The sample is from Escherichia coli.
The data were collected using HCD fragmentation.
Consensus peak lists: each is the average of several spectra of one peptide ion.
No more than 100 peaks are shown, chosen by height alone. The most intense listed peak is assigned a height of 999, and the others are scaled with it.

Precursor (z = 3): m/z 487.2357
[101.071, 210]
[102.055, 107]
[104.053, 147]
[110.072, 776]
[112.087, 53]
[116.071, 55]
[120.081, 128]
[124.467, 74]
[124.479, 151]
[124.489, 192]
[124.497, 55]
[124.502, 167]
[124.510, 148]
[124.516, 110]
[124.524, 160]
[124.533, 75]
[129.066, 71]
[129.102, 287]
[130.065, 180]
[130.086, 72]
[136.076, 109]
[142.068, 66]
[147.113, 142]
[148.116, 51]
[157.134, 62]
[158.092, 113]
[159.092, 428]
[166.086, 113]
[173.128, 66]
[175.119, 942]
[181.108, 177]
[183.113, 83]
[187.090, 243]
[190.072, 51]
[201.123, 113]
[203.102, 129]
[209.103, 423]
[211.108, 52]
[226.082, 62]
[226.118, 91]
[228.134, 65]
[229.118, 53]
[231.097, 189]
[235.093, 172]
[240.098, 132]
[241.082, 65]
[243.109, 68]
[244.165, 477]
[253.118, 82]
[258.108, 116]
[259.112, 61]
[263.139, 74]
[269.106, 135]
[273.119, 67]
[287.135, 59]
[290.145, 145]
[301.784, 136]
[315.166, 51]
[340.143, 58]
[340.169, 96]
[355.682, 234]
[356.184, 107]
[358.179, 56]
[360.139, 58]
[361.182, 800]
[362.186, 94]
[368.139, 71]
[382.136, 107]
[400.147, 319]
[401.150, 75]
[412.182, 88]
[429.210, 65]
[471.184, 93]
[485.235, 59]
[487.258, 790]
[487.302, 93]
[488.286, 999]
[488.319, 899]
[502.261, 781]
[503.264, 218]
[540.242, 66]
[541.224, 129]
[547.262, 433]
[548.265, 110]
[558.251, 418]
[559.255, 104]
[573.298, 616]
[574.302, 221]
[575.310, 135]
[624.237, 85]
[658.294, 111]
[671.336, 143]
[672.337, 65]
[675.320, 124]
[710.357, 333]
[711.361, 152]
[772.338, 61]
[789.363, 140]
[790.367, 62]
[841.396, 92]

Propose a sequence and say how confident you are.
KGENEINQWADR
Reliability: near certain, 99%
Alternative assignments: nothing close

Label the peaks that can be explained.
- 175.119: y1
- 361.182: y3
- 547.262: y4
- 159.092: imm W
- 558.251: b5
- 101.071: imm Q
- 290.145: y2
- 671.336: b6
- 789.363: y6
- 541.224: b5-NH3
- 675.320: y5
- 658.294: y5-NH3
- 548.265: y4 13C
- 102.055: imm E
- 559.255: b5 13C
- 362.186: y3 13C
- 412.182: b4-NH3
- 273.119: y2-NH3
- 540.242: b5-H2O
- 429.210: b4
- 672.337: b6 13C
- 790.367: y6 13C
- 772.338: y6-NH3
- 485.235: internal-EINQ
- 112.087: imm R-NH3
- 315.166: b3

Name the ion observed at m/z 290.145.
The peak at m/z 290.145 is the ion y2, which here means the last 2 residues (DR), charge 1+.

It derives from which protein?
Uncharacterized protein YciW (yciW, P76035), residues 301 to 312.

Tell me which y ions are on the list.
y1, y2, y3, y4, y5 and y6.

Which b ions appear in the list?
b3, b4, b5 and b6.